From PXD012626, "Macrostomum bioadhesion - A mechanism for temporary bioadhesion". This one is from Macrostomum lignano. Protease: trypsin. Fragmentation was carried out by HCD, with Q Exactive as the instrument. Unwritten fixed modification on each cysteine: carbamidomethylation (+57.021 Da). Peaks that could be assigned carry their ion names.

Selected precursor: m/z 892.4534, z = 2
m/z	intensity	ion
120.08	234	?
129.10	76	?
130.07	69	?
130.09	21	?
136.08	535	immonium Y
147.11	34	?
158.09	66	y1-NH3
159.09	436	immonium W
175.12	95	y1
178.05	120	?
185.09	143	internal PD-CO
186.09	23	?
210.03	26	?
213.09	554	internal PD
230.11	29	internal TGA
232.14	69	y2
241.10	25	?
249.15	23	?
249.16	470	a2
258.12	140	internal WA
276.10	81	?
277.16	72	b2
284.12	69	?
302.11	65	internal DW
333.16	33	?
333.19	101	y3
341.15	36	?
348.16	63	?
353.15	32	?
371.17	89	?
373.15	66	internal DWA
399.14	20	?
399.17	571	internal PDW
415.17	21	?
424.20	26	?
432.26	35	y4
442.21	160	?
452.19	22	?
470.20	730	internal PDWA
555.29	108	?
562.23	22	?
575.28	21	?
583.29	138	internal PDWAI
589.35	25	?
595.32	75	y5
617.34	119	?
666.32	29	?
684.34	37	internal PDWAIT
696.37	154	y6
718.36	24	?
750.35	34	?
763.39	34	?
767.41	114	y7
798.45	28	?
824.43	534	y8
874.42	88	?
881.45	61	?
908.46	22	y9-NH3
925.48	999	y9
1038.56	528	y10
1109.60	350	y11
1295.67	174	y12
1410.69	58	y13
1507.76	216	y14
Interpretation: YIPDWAITGATYVTGR
Est. probability: 99%
Could also be: none close
Modified residues: none; Elemental formula: C83H122N20O24; Theoretical neutral mass: 1782.8941 Da; Mass error: -1.0 ppm; Share of listed intensity explained: 80%; Bonds covered: 14 of 15; Precursor neutral mass: 1782.892 Da; Order not fixed by the main ion series: Y1-I2